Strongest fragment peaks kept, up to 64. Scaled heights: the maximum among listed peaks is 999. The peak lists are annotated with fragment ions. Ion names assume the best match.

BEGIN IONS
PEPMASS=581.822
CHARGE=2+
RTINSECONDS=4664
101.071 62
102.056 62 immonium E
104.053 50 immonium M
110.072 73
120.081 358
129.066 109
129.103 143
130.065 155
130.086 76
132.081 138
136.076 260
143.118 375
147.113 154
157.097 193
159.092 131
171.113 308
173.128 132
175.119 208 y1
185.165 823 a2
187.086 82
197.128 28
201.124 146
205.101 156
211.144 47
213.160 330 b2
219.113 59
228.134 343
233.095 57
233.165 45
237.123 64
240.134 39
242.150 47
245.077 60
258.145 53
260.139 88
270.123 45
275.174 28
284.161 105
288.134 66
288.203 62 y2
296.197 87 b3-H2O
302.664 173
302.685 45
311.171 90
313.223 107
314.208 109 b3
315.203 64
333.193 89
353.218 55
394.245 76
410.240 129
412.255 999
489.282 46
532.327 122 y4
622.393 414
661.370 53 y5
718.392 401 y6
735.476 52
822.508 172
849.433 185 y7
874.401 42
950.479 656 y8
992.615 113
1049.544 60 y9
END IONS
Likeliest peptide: IVTMGEIMLR - secure
Mods: none
Formula: C50H91N13O14S2
Calculated mass: 1161.6250 Da
Intensity explained: 32%
Bonds covered: 8 of 9
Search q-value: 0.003
Measured neutral mass: 1161.629 Da

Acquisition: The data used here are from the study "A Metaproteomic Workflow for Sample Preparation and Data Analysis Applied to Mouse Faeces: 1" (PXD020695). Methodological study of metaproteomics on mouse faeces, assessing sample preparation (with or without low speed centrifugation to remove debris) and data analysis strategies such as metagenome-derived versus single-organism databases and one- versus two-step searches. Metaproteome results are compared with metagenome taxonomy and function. Conditions of this sample: organism: mouse gut metagenome; material: faeces. Digest: trypsin. Precursors were fragmented using HCD; instrument: Q Exactive HF.